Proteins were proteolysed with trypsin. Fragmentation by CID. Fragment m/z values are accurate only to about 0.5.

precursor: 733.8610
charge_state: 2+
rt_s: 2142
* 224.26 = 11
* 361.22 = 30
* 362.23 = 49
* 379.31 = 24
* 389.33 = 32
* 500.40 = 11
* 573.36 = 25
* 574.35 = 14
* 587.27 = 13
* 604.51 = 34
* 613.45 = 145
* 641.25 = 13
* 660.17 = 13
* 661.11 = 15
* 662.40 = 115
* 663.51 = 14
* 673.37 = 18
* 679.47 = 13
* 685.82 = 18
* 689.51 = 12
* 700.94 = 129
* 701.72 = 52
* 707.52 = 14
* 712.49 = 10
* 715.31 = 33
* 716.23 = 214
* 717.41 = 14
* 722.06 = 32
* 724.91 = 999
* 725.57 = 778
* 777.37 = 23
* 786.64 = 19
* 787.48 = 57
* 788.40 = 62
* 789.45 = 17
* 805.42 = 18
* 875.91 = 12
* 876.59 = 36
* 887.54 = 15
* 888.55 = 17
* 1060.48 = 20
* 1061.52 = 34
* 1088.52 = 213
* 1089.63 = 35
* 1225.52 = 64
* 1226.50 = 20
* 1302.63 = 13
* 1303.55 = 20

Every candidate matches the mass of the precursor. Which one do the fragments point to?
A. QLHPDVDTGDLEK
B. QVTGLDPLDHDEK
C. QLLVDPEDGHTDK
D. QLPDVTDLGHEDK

The answer is QLHPDVDTGDLEK, option A.

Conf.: firm, 99%
Peak identities: 724.91 (precursor-H2O++), 1088.52 (y10+), 613.45 (y11++), 662.40 (y6+), 1225.52 (y11+), 788.40 (b7-NH3+), 787.48 (b7-H2O+), 362.23 (b3-NH3+), 876.59 (y8+), 1089.63 (y10+ 13C), 1061.52 (b10-NH3+), 604.51 (y11-H2O++), 389.33 (y3+), 361.22 (b3-H2O+), 573.36 (b5-H2O+), 379.31 (b3+), 777.37 (y7+), 1226.50 (y11+ 13C), 1303.55 (b12-NH3+), 1060.48 (b10-H2O+), 805.42 (b7+), 789.45 (b7-NH3+ 13C), 663.51 (y6+ 13C), 1302.63 (b12-H2O+)